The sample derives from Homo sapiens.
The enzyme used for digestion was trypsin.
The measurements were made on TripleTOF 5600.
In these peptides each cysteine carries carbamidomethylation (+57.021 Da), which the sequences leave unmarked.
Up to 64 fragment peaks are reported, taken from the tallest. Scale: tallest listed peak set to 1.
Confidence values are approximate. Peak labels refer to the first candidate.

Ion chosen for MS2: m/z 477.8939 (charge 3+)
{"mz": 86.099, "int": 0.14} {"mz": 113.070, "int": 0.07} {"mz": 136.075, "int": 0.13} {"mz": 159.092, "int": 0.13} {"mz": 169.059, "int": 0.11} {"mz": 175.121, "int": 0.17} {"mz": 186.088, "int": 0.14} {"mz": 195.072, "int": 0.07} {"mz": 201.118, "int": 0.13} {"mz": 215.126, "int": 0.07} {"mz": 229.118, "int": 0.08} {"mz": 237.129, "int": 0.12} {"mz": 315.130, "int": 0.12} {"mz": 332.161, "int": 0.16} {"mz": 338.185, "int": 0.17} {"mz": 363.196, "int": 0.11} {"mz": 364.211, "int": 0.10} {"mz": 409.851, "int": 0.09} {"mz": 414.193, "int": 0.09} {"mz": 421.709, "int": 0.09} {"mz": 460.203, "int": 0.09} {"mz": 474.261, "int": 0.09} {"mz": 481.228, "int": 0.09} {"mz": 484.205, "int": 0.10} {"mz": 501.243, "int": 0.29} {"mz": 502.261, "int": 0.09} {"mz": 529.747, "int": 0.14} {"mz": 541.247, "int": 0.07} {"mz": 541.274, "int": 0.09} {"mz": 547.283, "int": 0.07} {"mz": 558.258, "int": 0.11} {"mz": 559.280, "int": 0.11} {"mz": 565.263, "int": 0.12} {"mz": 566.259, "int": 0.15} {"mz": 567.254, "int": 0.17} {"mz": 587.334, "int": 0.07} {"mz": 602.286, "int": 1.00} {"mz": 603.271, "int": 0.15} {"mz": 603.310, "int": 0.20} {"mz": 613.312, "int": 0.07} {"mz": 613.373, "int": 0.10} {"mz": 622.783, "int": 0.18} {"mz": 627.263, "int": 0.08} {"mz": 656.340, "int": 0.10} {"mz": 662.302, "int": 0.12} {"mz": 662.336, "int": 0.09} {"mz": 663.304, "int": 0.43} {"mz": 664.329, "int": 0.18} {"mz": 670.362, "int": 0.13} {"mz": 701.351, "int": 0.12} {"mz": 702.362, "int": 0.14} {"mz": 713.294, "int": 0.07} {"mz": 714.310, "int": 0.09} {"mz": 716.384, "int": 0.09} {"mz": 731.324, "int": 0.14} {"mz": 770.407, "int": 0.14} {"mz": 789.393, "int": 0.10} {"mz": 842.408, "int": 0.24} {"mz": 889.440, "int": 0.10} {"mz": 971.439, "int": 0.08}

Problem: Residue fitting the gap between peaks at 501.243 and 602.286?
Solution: Spacing 101.043 -> threonine (T), residue mass 101.048.

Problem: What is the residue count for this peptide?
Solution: 12 residues.

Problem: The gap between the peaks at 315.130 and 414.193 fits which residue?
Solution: Peak-to-peak difference 99.063; matches valine (V), residue mass 99.068.

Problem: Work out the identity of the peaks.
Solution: 602.286: y4, 501.243: y3, 175.121: y1, 338.185: y2, 186.088: b2, 731.324: b7, 136.075: Y immonium, 315.130: b3, 701.351: y5, 169.059: b2-NH3, 559.280: y9(2+), 889.440: y7, 414.193: b4, 627.263: b6-NH3

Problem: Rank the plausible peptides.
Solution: GQEVETSVTYYR
Chance of being right: 99%

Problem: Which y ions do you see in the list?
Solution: y1, y2, y3, y4, y5, y7 and y9.

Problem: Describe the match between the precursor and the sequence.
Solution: Computed m/z 477.8965, giving -5.5 ppm error.

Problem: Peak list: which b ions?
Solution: b2, b3, b4 and b7.